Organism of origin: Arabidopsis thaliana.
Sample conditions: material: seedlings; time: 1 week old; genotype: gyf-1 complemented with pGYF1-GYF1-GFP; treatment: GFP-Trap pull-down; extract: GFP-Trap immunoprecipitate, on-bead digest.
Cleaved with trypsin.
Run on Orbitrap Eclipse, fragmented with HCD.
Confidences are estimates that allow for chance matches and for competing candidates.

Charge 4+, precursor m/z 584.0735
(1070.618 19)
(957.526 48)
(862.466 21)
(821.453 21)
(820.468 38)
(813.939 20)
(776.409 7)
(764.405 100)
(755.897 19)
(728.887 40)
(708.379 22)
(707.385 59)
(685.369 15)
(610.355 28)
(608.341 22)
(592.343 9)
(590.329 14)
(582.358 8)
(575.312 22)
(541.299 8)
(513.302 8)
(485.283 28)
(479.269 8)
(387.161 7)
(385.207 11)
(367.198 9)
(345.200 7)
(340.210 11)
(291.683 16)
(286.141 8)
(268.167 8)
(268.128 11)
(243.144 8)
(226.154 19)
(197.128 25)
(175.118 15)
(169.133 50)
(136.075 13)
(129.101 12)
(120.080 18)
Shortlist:
1) PKPTSVPVASGNQLHIGNYVVR (99%)
Mods: none; Precursor error: -0.1 ppm; Share of listed intensity explained: 76%; Cleavages seen: 11 of 21; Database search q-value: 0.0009; Order not fixed by the main ion series: P1-K2, P3-S5, P7-V8, G11-Q13, G17-V21
Peak annotations: y_14^2 = 764.41; y_6 = 707.39; internal VP-CO = 169.13; y_8 = 957.53; y_13^2 = 728.89; y_7 = 820.47; b_6 = 610.36; internal VP = 197.13; y_17^3 = 608.34; y_16^3 = 575.31; y_16^2 = 862.47; y_14-NH3^2 = 755.90; b_2 = 226.15; y_9 = 1070.62; y_1 = 175.12; y_12^2 = 685.37; Imm-Y = 136.08; internal PTSV = 385.21; internal PTS-H2O = 268.13; b_6-H2O = 592.34; internal PVA = 268.17; a_6 = 582.36; internal PTS = 286.14; y_8^2 = 479.27; internal SGNQ = 387.16; b_7-H2O^2 = 345.20